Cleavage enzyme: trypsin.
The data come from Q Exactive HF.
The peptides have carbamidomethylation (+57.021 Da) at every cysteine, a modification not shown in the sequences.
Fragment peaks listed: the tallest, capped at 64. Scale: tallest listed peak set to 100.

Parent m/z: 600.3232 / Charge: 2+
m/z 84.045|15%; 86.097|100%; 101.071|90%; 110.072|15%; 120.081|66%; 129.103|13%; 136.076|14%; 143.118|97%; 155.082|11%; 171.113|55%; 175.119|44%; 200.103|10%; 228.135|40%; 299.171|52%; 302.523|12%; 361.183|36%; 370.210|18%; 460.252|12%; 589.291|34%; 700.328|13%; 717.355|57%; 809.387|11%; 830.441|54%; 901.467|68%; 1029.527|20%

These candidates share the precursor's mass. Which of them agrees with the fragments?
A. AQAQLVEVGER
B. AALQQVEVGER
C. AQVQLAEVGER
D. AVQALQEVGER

D, that is, AVQALQEVGER. b and y ions that find a matching peak: 5 for A, 4 for B, 7 for C and 11 for D.

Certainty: almost certain
Identified fragments: 86.10 imm(L/I) | 143.12 a2 | 101.07 imm(Q) | 901.47 y8 | 717.36 y6 | 171.11 b2 | 830.44 y7 | 299.17 b3 | 175.12 y1 | 228.14 VQ internal | 361.18 y3 | 589.29 y5 | 1029.53 y9 | 370.21 b4 | 84.05 imm(E-H2O) | 700.33 y6-NH3 | 460.25 y4 | 200.10 QA internal